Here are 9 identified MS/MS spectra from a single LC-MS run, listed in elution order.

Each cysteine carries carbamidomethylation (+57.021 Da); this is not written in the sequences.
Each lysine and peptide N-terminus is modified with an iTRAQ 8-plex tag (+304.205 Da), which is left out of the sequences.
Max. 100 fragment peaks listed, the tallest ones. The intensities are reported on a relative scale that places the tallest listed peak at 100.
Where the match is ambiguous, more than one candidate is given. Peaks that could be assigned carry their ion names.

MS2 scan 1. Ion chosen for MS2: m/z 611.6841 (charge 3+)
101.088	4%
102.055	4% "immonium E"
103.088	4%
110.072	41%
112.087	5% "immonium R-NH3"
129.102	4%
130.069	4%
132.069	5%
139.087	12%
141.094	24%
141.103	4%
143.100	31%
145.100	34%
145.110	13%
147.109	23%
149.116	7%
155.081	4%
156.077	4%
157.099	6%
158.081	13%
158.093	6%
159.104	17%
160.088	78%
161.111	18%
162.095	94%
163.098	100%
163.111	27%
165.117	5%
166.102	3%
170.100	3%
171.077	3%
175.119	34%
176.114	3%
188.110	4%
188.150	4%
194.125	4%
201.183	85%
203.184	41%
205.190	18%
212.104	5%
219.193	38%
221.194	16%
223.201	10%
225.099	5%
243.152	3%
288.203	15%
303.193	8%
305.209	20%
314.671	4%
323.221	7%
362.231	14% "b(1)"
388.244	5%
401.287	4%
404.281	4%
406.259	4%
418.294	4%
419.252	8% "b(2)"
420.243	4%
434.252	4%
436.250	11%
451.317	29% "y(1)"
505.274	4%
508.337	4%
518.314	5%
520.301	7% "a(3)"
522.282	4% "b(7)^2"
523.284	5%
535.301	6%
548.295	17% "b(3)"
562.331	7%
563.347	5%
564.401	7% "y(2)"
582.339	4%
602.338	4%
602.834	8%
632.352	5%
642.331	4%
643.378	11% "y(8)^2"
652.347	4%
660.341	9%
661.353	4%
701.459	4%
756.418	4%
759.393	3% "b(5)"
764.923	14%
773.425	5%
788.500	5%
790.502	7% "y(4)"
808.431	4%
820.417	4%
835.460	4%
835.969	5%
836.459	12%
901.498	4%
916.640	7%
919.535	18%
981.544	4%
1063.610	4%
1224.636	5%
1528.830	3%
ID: GGEPNQRPELK, 90%
Order not fixed by the main ion series: P4-N5, Q6-R7, P8-E9

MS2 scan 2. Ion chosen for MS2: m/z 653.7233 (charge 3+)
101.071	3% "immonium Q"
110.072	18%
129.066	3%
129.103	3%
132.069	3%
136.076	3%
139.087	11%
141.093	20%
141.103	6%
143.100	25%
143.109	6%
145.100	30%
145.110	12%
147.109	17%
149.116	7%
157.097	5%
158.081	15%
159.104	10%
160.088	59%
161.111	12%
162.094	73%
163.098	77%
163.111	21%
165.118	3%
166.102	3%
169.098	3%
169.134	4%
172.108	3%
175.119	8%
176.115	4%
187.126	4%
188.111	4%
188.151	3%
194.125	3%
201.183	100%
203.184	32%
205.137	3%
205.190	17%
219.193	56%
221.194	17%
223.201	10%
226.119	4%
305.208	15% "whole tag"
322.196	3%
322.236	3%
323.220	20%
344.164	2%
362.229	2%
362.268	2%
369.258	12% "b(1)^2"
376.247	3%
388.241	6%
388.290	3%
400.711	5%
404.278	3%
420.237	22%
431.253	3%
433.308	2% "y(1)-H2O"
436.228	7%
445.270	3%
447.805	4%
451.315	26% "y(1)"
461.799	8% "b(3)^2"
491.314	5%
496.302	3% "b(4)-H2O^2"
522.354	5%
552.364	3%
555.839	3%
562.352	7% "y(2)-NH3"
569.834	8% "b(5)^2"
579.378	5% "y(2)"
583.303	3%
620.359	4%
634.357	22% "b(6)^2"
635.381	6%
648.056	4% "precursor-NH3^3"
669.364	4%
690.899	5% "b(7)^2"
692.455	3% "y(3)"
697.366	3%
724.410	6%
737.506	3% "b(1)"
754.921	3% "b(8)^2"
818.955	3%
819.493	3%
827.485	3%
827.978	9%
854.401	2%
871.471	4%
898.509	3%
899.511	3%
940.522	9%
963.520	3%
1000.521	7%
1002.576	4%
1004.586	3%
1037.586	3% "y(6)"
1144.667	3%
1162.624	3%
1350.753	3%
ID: KGQSEEIQK, 90%
Order not fixed by the main ion series: G2-Q3, S4-E5

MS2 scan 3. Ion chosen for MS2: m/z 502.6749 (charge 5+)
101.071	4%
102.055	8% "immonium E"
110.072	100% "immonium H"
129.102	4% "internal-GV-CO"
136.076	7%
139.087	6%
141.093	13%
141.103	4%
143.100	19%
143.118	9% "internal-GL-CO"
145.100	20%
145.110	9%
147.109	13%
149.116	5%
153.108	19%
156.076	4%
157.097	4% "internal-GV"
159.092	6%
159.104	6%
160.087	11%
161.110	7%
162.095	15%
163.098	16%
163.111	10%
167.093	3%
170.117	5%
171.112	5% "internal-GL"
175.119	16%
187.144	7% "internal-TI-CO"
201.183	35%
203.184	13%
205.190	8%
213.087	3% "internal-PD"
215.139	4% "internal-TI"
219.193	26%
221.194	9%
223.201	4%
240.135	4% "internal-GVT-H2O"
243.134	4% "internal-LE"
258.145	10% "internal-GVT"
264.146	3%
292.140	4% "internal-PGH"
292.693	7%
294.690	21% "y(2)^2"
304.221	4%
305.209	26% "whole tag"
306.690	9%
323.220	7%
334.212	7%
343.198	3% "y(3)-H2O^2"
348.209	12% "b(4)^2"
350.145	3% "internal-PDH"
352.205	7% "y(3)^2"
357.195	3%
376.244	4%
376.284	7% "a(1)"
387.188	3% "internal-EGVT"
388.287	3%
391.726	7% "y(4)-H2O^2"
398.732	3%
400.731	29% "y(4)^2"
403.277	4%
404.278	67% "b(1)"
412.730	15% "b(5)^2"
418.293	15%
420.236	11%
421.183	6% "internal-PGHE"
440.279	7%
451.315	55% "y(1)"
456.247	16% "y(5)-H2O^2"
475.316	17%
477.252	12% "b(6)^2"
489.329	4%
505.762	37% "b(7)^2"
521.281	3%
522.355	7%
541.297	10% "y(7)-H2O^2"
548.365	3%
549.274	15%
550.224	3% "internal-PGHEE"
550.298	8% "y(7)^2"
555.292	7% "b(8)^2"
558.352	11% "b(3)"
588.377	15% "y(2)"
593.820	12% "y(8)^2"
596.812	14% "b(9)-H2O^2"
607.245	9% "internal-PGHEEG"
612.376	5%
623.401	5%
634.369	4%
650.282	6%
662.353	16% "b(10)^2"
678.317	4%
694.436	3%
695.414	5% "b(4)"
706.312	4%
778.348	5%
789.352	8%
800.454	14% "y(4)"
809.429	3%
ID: VPGHEEGVTISGLEPDHK, 99%
Order not fixed by the main ion series: P2-G3, T9-I10, G12-E14

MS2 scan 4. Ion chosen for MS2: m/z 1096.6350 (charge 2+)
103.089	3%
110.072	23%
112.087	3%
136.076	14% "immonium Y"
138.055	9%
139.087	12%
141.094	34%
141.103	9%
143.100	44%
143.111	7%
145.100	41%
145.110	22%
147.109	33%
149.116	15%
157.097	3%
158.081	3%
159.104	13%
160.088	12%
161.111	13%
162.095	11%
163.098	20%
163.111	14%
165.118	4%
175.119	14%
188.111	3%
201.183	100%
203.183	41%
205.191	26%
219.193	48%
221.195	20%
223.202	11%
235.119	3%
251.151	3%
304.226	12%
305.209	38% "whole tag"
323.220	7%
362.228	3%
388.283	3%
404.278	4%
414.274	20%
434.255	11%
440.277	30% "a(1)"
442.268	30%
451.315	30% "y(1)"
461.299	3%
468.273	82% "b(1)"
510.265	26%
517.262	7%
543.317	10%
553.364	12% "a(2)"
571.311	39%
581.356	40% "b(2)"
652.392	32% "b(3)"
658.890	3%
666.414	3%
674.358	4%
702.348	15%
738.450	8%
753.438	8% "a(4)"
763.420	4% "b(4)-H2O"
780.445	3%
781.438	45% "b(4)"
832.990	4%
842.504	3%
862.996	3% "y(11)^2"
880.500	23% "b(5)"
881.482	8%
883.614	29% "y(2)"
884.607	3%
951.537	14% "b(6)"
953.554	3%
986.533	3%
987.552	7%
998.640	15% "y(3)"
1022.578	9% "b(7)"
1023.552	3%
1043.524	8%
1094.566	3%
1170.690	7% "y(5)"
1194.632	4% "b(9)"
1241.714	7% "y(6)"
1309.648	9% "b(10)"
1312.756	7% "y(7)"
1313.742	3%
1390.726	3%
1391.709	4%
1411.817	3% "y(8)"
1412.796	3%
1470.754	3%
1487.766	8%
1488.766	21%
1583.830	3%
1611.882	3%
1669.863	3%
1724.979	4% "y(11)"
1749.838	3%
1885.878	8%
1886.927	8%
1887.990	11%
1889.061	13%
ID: YLAEVAAGDDKK, 99%
Order not fixed by the main ion series: G8-D9

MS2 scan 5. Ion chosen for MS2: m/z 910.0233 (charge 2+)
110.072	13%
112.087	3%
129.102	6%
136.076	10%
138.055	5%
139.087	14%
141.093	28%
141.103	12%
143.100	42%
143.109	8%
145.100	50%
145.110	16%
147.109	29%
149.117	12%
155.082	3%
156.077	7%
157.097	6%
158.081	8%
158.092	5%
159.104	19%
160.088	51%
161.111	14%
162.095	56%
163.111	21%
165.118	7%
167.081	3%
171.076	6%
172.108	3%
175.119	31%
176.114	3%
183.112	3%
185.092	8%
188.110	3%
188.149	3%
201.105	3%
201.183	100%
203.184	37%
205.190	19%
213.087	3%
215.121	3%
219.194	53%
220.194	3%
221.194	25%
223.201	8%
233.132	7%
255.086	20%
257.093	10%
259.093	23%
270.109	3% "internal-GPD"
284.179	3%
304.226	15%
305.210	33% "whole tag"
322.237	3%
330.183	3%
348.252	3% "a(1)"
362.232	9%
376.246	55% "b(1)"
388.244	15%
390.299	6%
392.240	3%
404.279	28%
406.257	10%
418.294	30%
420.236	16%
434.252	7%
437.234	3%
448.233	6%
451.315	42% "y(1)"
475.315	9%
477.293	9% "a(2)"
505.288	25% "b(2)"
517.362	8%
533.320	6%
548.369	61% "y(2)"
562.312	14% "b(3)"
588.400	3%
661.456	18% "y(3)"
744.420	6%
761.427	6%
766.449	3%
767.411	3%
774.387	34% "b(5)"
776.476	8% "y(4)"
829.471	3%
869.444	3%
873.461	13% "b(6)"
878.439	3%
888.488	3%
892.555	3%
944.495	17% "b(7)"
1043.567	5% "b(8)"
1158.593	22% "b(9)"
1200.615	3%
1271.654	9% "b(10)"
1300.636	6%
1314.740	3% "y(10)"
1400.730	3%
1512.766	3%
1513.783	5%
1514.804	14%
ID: AEGPDVAVDLPK, 99%
Order not fixed by the main ion series: P4-D5

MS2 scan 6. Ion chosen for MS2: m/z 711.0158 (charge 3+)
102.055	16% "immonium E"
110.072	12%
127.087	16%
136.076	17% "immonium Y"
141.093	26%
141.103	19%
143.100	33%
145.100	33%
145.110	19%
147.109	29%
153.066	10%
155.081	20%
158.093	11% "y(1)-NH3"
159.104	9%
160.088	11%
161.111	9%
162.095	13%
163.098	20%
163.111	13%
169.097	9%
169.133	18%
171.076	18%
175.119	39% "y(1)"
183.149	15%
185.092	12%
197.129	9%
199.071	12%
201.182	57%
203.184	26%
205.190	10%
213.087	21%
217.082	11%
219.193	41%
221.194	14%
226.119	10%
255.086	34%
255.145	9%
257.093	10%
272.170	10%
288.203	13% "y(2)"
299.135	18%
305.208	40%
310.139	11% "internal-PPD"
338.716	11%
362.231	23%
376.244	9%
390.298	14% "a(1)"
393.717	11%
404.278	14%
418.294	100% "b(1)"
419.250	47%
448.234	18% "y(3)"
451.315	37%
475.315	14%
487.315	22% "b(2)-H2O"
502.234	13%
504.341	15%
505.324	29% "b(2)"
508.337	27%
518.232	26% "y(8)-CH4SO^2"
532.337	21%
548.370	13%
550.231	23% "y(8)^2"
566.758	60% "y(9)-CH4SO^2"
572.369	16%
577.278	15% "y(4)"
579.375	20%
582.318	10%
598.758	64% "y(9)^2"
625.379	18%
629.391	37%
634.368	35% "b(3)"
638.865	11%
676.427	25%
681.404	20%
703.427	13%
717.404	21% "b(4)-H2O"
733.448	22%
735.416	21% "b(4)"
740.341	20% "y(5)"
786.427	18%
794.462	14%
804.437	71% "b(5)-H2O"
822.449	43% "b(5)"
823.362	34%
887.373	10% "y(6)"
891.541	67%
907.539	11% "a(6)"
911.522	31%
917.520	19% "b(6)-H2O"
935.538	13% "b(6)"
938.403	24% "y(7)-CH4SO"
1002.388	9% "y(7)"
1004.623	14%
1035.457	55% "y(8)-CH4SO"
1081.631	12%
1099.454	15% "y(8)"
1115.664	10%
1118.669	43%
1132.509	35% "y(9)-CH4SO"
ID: ISETSLPPDM(ox)YECLR, 99%
Order not fixed by the main ion series: none

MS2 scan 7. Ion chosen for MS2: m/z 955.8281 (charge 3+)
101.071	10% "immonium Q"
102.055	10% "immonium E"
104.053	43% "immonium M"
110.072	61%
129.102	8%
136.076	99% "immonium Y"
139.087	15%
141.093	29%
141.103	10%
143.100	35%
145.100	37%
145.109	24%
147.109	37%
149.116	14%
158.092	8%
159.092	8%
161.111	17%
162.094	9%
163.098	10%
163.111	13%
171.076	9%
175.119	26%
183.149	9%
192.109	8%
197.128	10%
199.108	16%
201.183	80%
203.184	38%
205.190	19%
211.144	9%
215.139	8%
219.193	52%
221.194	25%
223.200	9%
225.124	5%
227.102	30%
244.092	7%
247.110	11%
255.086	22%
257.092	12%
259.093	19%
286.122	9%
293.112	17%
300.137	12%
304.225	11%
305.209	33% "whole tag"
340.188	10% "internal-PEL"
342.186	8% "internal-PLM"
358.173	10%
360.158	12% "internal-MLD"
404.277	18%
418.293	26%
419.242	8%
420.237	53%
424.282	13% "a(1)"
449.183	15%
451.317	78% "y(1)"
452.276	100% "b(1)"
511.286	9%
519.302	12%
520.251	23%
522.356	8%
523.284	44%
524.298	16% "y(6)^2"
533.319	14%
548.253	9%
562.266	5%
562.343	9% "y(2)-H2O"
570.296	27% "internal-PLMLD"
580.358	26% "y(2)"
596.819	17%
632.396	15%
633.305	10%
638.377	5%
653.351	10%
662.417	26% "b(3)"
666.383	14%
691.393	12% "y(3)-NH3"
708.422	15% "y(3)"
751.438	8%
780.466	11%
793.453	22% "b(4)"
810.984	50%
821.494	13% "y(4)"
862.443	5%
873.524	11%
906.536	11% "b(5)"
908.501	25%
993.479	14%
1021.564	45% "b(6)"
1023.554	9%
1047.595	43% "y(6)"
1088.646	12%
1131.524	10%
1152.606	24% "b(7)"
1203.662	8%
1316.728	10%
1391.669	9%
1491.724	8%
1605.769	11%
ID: FPLMLDMYELCTPELQEK, 99%
Order not fixed by the main ion series: P2-L3, Y8-T12, P13-E14

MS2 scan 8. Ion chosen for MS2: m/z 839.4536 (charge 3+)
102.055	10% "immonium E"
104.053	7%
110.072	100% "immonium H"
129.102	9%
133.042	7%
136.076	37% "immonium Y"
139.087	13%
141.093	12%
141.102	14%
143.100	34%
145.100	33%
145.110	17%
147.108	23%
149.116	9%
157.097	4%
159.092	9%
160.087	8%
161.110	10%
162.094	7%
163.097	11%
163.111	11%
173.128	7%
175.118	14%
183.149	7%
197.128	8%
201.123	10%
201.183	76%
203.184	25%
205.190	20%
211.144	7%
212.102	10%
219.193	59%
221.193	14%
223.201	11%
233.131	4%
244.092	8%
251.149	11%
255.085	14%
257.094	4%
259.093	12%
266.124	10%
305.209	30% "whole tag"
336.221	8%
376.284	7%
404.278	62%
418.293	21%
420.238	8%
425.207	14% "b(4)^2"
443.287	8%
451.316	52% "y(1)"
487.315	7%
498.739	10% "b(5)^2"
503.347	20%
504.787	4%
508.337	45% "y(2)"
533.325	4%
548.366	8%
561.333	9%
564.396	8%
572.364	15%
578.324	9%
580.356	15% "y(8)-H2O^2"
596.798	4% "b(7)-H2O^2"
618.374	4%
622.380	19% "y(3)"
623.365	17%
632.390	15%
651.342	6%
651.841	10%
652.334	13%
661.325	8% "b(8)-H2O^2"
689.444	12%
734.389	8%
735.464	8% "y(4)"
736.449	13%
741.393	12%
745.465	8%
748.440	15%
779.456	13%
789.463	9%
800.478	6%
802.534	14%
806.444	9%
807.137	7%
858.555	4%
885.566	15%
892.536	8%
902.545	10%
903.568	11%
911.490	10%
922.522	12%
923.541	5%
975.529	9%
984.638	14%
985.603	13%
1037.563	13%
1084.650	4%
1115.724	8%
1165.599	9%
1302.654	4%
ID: EHYDFLTELTEVLNGK, 90%
Order not fixed by the main ion series: E1-D4, L6-V12

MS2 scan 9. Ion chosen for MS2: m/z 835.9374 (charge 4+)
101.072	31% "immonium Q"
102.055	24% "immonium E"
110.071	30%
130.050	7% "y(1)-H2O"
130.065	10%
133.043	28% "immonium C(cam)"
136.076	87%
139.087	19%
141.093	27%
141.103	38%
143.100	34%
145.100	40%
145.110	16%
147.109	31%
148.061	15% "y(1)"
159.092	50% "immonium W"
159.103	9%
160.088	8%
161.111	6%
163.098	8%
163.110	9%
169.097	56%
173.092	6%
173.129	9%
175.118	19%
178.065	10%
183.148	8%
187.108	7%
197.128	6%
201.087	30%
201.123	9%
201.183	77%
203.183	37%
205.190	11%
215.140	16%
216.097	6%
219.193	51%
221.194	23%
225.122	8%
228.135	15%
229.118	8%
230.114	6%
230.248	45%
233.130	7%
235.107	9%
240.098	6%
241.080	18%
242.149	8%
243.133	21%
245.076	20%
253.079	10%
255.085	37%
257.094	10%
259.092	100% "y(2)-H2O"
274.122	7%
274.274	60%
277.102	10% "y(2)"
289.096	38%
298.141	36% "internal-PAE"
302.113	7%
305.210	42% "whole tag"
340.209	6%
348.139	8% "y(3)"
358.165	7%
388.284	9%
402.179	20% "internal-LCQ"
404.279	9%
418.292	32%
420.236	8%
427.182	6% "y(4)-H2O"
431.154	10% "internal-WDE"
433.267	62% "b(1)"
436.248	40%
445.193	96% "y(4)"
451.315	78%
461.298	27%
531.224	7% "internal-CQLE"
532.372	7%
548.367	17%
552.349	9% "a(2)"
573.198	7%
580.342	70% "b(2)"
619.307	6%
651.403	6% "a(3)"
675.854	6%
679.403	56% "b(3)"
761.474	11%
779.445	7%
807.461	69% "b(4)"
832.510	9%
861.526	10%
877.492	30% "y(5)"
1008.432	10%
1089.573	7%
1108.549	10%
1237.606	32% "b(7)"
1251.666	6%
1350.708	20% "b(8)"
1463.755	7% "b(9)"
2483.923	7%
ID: QFVQWDELLCQLEAATQVKPAEE, 99%
Order not fixed by the main ion series: W5-E7, C10-V18

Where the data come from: Sample origin: Homo sapiens. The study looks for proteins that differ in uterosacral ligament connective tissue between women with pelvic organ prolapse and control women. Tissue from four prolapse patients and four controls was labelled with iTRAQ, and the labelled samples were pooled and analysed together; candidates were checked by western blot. Sample conditions: material: uterosacral ligament connective tissue. Enzyme used for proteolysis: trypsin. MS instrument: Q Exactive.